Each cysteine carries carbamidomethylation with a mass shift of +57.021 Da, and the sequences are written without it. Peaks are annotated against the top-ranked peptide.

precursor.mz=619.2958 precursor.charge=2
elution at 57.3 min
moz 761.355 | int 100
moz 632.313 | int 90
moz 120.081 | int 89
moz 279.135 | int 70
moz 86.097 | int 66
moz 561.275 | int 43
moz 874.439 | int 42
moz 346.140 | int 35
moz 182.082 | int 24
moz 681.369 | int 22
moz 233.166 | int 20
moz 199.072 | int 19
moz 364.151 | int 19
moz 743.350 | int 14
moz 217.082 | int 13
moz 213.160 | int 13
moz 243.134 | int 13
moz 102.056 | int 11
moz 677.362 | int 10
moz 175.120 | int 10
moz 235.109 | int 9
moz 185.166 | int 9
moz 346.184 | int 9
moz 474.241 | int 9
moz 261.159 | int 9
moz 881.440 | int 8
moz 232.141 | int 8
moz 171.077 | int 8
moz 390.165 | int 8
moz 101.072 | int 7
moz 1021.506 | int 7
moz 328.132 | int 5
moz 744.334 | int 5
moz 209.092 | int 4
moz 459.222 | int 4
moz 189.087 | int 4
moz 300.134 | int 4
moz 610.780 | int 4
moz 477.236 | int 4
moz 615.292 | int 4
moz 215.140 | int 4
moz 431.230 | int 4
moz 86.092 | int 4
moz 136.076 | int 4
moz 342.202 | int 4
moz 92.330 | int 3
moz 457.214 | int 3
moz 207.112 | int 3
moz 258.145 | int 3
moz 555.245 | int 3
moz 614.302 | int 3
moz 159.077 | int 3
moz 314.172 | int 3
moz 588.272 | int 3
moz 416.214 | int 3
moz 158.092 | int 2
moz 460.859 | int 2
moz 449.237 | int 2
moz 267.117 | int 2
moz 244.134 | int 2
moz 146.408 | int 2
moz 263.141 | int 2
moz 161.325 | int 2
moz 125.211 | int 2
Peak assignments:
y1 +R	175.120
y2 +G	232.141
y3 +N	346.184
y4 +Q	474.241
y5 +S	561.275
y6 +A	632.313
y7 +E	761.355
y8 +L	874.439
y9 +F	1021.506
b2 +ES	217.082
b3 +F	364.151
b4 +L	477.236
y1-NH3	158.092
y4-NH3	457.214
y6-H2O	614.302
y6-NH3	615.292
y7-H2O	743.350
y7-NH3	744.334
b2-H2O	199.072
b3-H2O	346.140
b4-H2O	459.222
b5-H2O	588.272
a1	102.056
a2	189.087
a4	449.237
precursor-NH3 2+	610.780
internal-AS	159.077
internal-SF-CO	207.112
internal-LE-CO	215.140
internal-FL-CO	233.166
internal-SF	235.109
internal-LE	243.134
internal-FL	261.159
internal-LEA	314.172
imm(L/I)	86.097
imm(Q)	101.072
imm(F)	120.081
Rank 1: ESFLEASQNGR - 99%
PTMs: none
Precursor mass error: +2.9 ppm
Matched intensity: 75%
Bonds covered: 9 of 10
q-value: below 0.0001
Protein: Squalene monooxygenase (Sqle, P52019)
Measured neutral mass: 1236.577 Da
Residues the ladder does not order: E1-S2

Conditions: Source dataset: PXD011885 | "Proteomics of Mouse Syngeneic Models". Sample: Mus musculus. Recorded for this sample: strain: RENCA; tumor type: renal cancer; extract: membrane-enriched fraction. The digest was prepared with trypsin. MS2 spectra: HCD, acquired on Q Exactive.